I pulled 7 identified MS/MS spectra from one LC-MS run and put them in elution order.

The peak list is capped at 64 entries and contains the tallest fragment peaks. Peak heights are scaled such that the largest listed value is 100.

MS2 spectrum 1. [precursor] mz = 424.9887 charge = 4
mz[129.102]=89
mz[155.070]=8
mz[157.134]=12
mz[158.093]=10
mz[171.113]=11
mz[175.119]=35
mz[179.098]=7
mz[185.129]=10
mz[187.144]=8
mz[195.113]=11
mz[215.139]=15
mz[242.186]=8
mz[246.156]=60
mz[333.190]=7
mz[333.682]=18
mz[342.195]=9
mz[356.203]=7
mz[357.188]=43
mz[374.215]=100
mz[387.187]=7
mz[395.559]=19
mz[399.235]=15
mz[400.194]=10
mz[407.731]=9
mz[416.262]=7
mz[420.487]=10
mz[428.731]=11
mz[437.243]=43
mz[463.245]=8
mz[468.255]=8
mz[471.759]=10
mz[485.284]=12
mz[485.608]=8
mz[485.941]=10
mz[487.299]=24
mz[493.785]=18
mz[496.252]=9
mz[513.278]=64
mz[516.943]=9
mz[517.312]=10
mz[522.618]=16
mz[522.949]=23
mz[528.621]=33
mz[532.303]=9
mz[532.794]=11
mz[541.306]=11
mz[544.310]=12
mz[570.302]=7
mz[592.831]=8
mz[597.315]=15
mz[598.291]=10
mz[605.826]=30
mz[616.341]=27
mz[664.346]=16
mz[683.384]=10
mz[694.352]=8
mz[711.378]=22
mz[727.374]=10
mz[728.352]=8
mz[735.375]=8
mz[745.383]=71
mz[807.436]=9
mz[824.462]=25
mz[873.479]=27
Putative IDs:
- LERNPTIKEEIQAR (confidence 0.99)
Fragment matches: 175.119 (y1 +R); 246.156 (y2 +A); 374.215 (y3 +Q); 487.299 (y4 +I); 616.341 (y5 +E); 745.383 (y6 +E); 873.479 (y7 +K); 437.243 (y7++); 493.785 (y8++ +I); 544.310 (y9++ +T); 592.831 (y10++ +P); 395.559 (y10+++); 485.608 (y12+++ +RN); 528.621 (y13+++ +E); 399.235 (b3 +LER); 513.278 (b4 +N); 711.378 (b6 +PT); 824.462 (b7 +I); 541.306 (b9++ +KE); 605.826 (b10++ +E); 158.093 (y1-NH3); 356.203 (y3-H2O); 357.188 (y3-NH3); 179.098 (y3-NH3++); 727.374 (y6-H2O); 728.352 (y6-NH3); 428.731 (y7-NH3++); 496.252 (b4-NH3); 694.352 (b6-NH3); 807.436 (b7-NH3); 532.303 (b9-H2O++); 532.794 (b9-NH3++); 597.315 (b10-NH3++); 215.139 (a2); 485.284 (a4); 683.384 (a6); 420.487 (precursor-H2O++++); 242.186 (int IK); 387.187 (int KEE); 400.194 (int ERN); 485.941 (y12+++ iso1)

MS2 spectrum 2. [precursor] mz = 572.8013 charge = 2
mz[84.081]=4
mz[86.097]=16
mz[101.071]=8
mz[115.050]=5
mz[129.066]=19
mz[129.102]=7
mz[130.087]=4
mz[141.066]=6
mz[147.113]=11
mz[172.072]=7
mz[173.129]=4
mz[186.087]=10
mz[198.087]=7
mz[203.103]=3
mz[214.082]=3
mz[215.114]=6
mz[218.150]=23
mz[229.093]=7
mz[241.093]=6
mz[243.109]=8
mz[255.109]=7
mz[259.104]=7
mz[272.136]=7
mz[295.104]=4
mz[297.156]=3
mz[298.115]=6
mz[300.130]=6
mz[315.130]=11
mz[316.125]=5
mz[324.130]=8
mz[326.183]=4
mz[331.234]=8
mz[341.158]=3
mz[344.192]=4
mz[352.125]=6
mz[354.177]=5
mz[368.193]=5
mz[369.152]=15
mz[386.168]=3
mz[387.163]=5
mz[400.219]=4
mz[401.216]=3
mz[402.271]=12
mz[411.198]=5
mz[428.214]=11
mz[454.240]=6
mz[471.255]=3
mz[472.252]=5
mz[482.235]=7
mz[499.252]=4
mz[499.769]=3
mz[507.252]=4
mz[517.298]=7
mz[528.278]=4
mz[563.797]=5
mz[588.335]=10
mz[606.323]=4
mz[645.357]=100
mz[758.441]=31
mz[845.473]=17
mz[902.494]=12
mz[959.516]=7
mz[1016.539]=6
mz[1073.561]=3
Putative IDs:
- AGGGGSIGADAIAK (confidence 0.99)
Fragment matches: 147.113 (y1 +K); 218.150 (y2 +A); 331.234 (y3 +I); 402.271 (y4 +A); 517.298 (y5 +D); 588.335 (y6 +A); 645.357 (y7 +G); 758.441 (y8 +I); 845.473 (y9 +S); 902.494 (y10 +G); 959.516 (y11 +G); 1016.539 (y12 +G); 1073.561 (y13 +G); 129.066 (b2 +AG); 186.087 (b3 +G); 243.109 (b4 +G); 300.130 (b5 +G); 387.163 (b6 +S); 129.102 (y1-H2O); 130.087 (y1-NH3); 471.255 (y11-H2O++); 499.769 (y12-H2O++); 528.278 (y13-H2O++); 369.152 (b6-H2O); 482.235 (b7-H2O); 101.071 (a2); 215.114 (a4); 272.136 (a5); 563.797 (precursor-H2O++); 115.050 (int GG); 172.072 (int GGG); 229.093 (int GGGG); 259.104 (int GGGS); 315.130 (int GADA); 84.081 (imm K-NH3); 86.097 (imm L/I)

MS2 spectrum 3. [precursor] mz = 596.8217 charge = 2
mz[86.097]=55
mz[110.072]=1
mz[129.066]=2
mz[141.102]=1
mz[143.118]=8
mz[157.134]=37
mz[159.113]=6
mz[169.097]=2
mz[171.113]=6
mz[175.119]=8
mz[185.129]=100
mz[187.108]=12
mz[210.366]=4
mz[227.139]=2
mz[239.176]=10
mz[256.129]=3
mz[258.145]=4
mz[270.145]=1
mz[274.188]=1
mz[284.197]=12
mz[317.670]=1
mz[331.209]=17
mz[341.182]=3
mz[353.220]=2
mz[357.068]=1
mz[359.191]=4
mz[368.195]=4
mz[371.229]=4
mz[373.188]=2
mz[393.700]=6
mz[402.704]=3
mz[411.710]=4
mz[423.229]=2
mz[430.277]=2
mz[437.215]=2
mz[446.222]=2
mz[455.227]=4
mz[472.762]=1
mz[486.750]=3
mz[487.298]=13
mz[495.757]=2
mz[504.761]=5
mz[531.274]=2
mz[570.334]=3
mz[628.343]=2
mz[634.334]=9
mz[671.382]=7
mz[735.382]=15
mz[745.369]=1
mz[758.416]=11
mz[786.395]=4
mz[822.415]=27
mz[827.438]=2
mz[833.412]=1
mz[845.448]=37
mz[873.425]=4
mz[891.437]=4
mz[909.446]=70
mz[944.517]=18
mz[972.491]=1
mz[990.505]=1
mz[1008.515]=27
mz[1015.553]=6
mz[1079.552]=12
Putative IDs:
- IAVSSTM[+15.9949]GVGVR (confidence 0.99)
Fragment matches: 175.119 (y1 +R); 274.188 (y2 +V); 331.209 (y3 +G); 430.277 (y4 +V); 487.298 (y5 +G); 634.334 (y6 +M[+15.9949]); 317.670 (y6++); 735.382 (y7 +T); 368.195 (y7++); 822.415 (y8 +S); 411.710 (y8++); 909.446 (y9 +S); 455.227 (y9++); 1008.515 (y10 +V); 504.761 (y10++); 1079.552 (y11 +A); 185.129 (b2 +IA); 284.197 (b3 +V); 371.229 (b4 +S); 570.334 (y6-CH4SO); 671.382 (y7-CH4SO); 359.191 (y7-H2O++); 758.416 (y8-CH4SO); 402.704 (y8-H2O++); 845.448 (y9-CH4SO); 891.437 (y9-H2O); 423.229 (y9-CH4SO++); 446.222 (y9-H2O++); 944.517 (y10-CH4SO); 990.505 (y10-H2O); 472.762 (y10-CH4SO++); 495.757 (y10-H2O++); 1015.553 (y11-CH4SO); 531.274 (y11-H2O++); 353.220 (b4-H2O); 157.134 (a2); 143.118 (int AV-CO); 159.113 (int VS-CO); 169.097 (int VS-H2O); 171.113 (int AV); 187.108 (int VS); 258.145 (int AVS); 86.097 (imm L/I)

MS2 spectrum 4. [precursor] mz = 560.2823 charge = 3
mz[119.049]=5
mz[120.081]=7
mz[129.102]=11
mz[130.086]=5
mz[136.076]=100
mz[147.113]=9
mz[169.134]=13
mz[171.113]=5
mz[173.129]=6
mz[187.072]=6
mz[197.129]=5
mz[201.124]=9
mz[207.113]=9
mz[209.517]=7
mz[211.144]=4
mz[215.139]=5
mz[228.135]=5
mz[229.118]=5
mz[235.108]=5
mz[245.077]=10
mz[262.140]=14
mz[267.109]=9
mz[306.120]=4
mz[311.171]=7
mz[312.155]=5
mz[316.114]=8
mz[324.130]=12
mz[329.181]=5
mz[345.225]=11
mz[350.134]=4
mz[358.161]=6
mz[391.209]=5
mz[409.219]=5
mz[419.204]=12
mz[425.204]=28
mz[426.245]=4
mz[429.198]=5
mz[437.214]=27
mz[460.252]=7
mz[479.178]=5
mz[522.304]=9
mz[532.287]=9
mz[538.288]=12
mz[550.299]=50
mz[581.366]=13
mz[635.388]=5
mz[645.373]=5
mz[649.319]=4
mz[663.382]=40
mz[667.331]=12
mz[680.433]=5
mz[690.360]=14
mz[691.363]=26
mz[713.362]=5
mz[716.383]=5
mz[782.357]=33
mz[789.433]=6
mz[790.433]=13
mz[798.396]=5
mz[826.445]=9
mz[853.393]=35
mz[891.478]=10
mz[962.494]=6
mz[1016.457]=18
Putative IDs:
- EHGLIIYADEIYDK (confidence 0.99)
Fragment matches: 147.113 (y1 +K); 262.140 (y2 +D); 425.204 (y3 +Y); 538.288 (y4 +I); 667.331 (y5 +E); 782.357 (y6 +D); 853.393 (y7 +A); 1016.457 (y8 +Y); 267.109 (b2 +EH); 324.130 (b3 +G); 437.214 (b4 +L); 550.299 (b5 +I); 663.382 (b6 +I); 826.445 (b7 +Y); 129.102 (y1-H2O); 130.086 (y1-NH3); 649.319 (y5-H2O); 306.120 (b3-H2O); 419.204 (b4-H2O); 532.287 (b5-H2O); 645.373 (b6-H2O); 409.219 (a4); 522.304 (a5); 635.388 (a6); 171.113 (int GL); 187.072 (int AD); 207.113 (int YA-CO); 235.108 (int YA); 245.077 (int DE); 316.114 (int ADE); 350.134 (int YAD); 358.161 (int DEI); 429.198 (int ADEI); 479.178 (int YADE); 136.076 (imm Y)

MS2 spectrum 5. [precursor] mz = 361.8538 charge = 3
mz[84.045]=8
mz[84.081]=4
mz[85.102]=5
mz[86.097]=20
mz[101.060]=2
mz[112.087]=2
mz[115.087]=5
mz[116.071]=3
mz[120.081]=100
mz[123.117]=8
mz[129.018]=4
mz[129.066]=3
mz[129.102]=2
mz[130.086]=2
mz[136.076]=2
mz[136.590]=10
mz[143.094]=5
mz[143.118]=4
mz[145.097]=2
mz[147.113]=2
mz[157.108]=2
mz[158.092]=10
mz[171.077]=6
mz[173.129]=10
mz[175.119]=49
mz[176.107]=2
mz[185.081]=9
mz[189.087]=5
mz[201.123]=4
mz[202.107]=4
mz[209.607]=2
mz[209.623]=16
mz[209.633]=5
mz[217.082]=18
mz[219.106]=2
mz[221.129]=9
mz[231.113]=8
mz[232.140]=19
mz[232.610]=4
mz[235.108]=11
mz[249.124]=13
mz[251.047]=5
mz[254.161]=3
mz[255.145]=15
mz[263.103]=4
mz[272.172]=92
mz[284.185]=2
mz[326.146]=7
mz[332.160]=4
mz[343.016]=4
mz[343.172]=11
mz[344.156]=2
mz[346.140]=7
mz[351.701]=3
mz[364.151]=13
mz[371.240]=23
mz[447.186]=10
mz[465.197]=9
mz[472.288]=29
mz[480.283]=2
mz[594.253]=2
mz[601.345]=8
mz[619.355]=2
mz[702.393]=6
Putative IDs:
- TDFTFTVPR (confidence 0.99)
Fragment matches: 175.119 (y1 +R); 272.172 (y2 +P); 136.590 (y2++); 371.240 (y3 +V); 472.288 (y4 +T); 619.355 (y5 +F); 217.082 (b2 +TD); 364.151 (b3 +F); 465.197 (b4 +T); 157.108 (y1-H2O); 158.092 (y1-NH3); 254.161 (y2-H2O); 255.145 (y2-NH3); 601.345 (y5-H2O); 702.393 (y6-H2O); 351.701 (y6-H2O++); 346.140 (b3-H2O); 447.186 (b4-H2O); 594.253 (b5-H2O); 189.087 (a2); 173.129 (int TV-CO); 201.123 (int TV); 221.129 (int FT-CO); 231.113 (int FT-H2O); 235.108 (int DF-CO); 249.124 (int FT); 263.103 (int DF); 112.087 (imm R-NH3); 120.081 (imm F)

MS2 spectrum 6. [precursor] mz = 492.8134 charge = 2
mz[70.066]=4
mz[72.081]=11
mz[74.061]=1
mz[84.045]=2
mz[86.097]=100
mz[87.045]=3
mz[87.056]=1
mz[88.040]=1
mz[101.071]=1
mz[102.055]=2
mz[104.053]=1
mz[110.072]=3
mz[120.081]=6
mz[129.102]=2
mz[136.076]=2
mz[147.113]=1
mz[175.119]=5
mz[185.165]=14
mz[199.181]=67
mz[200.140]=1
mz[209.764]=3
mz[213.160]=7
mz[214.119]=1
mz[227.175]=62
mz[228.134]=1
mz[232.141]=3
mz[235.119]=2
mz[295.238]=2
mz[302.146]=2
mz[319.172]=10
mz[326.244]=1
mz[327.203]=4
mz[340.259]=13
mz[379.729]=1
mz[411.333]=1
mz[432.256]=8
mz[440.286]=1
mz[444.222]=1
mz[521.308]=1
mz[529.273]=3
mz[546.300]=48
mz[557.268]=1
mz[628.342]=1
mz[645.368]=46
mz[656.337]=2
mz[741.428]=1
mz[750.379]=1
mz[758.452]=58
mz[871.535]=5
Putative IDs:
- LLLVNLSGR (confidence 0.99)
Fragment matches: 175.119 (y1 +R); 232.141 (y2 +G); 319.172 (y3 +S); 432.256 (y4 +L); 546.300 (y5 +N); 645.368 (y6 +V); 758.452 (y7 +L); 379.729 (y7++); 871.535 (y8 +L); 227.175 (b2 +LL); 340.259 (b3 +L); 302.146 (y3-NH3); 529.273 (y5-NH3); 628.342 (y6-NH3); 741.428 (y7-NH3); 199.181 (a2); 185.165 (int LV-CO); 200.140 (int NL-CO); 213.160 (int LV); 214.119 (int VN); 228.134 (int NL); 326.244 (int LLV); 327.203 (int LVN); 440.286 (int LLVN); 72.081 (imm V); 86.097 (imm L/I); 87.056 (imm N)

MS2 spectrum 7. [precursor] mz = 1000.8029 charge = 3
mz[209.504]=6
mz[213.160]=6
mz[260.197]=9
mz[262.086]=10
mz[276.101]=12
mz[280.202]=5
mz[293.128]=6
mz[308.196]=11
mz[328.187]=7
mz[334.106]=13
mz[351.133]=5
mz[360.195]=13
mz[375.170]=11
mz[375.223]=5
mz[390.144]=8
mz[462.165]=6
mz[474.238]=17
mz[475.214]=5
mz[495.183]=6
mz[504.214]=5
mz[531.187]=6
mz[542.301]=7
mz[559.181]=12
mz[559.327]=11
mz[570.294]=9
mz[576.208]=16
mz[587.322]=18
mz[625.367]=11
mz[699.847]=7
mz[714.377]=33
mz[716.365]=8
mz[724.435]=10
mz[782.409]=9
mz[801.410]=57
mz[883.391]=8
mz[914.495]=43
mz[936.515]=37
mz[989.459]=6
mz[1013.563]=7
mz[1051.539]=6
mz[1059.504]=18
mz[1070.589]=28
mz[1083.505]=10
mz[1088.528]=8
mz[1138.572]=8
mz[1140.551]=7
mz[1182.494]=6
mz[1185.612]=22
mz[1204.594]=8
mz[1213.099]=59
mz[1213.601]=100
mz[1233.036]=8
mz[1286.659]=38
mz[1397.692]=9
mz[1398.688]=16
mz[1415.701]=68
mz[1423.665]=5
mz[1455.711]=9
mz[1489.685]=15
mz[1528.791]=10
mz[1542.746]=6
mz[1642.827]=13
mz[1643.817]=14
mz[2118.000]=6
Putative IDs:
- GEM[+15.9949]QNPPIPVYDTSGPYSDPDVHIDLK (confidence 0.99)
Fragment matches: 260.197 (y2 +LK); 375.223 (y3 +D); 625.367 (y5 +HI); 724.435 (y6 +V); 936.515 (y8 +PD); 1051.539 (y9 +D); 1138.572 (y10 +S); 1398.688 (y12 +PY); 699.847 (y12++); 1455.711 (y13 +G); 1542.746 (y14 +S); 2118.000 (y19); 1059.504 (y19++); 1213.099 (y22++ +PPI); 334.106 (b3 +GEM[+15.9949]); 462.165 (b4 +Q); 576.208 (b5 +N); 883.391 (b8 +PPI); 1204.594 (y22-NH3++); 559.181 (b5-NH3); 308.196 (int PPI); 390.144 (int M[+15.9949]QN); 1213.601 (y22++ iso1)
Probable second peptide in the scan: LVM[+15.9949]NIETDGVISPEEAIR [z=2] - 213.160 (b2); 360.195 (b3); 474.238 (b4); 587.322 (b5); 714.377 (y6); 716.365 (b6); 801.410 (y7); 914.495 (y8); 989.459 (b9); 1013.563 (y9); 1070.589 (y10); 1088.528 (b10); 1185.612 (y11); 1286.659 (y12); 1415.701 (y13); 1528.791 (y14); 1642.827 (y15)

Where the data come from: Material from Cupriavidus necator H16 was analysed. Bead-beating lysis in urea/TEAB, DTT reduction, chloroacetamide alkylation, Lys-C and trypsin digestion, SPE cleanup; nanoLC C18 (50 cm) 90 min gradient on Q Exactive HF, data-dependent top-8 acquisition, label-free. Sample conditions: strain: H16 (DSM 428); genome: GCA_000009285.2; material: whole cells; setting: chemostat steady state; medium: minimal medium, ammonium limitation (fructose carbon source); dilution rate: 0.20 per hour. Proteolytic enzyme: trypsin. The fragmentation method was HCD, and the measurements were made on Q Exactive HF.